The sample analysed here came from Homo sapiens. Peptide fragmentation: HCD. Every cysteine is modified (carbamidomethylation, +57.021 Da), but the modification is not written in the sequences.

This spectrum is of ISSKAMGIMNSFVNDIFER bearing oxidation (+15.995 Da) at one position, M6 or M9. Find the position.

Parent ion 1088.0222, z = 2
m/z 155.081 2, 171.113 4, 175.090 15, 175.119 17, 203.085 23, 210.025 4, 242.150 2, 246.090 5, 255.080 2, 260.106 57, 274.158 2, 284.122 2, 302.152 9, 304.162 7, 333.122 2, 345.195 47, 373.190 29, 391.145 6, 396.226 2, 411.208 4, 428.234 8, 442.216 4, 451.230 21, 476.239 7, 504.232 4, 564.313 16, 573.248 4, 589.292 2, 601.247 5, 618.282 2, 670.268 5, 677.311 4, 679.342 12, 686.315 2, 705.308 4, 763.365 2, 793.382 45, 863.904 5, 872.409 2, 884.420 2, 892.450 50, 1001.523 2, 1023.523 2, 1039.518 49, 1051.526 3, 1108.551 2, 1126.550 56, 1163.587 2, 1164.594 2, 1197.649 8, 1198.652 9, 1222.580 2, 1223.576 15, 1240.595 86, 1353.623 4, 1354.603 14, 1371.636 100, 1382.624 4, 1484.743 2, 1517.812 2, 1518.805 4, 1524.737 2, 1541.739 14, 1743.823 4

The site turns out to be M6: ISSKAM(ox)GIMNSFVNDIFER. Modification at M6 explains y11++ at 686.315, y11 at 1371.636 and y13 at 1541.739; modification at M9 does not.

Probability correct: 90%
Marked peaks: {"internal GI": 171.113, "y1": 175.119, "internal MN": 246.090, "internal GIM": 302.152, "y2": 304.162, "internal MNS": 333.122, "y3": 451.230, "y4": 564.313, "y11-H2O++": 677.311, "y5": 679.342, "y11++": 686.315, "y6": 793.382, "y7": 892.450, "y8": 1039.518, "y9-H2O": 1108.551, "y9": 1126.550, "y10-H2O": 1222.580, "y10-NH3": 1223.576, "y10": 1240.595, "y11-H2O": 1353.623, "y11-NH3": 1354.603, "y11": 1371.636, "y13": 1541.739}